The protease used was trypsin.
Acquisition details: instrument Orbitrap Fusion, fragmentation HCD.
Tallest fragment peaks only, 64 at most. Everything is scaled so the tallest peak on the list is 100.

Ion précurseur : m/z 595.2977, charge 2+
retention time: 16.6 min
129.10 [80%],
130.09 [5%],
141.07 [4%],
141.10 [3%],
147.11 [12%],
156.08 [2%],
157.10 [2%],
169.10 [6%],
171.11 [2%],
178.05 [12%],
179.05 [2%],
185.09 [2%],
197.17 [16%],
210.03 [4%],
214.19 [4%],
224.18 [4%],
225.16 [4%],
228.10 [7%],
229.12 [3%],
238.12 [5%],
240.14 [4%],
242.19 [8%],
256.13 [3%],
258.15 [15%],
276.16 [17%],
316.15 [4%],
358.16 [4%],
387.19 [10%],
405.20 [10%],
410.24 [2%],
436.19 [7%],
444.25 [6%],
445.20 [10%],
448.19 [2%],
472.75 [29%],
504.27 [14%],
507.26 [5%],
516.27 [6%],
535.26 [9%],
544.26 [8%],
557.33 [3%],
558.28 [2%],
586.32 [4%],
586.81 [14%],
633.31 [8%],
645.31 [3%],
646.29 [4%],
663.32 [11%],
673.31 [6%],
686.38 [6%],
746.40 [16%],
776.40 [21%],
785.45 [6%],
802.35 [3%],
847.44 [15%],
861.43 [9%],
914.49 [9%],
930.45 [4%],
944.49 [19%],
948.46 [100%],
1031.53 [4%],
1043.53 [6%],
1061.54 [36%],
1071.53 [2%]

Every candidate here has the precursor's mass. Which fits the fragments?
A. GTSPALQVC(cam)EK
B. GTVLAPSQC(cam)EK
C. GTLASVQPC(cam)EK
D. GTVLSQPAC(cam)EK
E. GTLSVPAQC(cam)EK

Candidate A: GTSPALQVC(cam)EK.

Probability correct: 99%
Fragment ions:
y1-H2O	129.10
y1-NH3	130.09
b2-H2O	141.07
y1	147.11
b3-H2O	228.10
SPA-H2O internal	238.12
SPA internal	256.13
y2-H2O	258.15
y2	276.16
PALQ internal	410.24
y3	436.19
y8^2+	472.75
y9-H2O^2+	507.26
y9^2+	516.27
y4	535.26
y10-NH3^2+	558.28
y5-H2O	645.31
y5-NH3	646.29
y5	663.32
y6	776.40
y7	847.44
y8	944.49
y9	1031.53
Probably mixed in: KISDIEVEEK [z=2] - b2 242.19, y3 405.20, b4 444.25, y4 504.27, b5 557.33, y5 633.31, b6 686.38, y6 746.40, b7 785.45, y7 861.43, b8 914.49, y8 948.46, b9 1043.53, y9 1061.54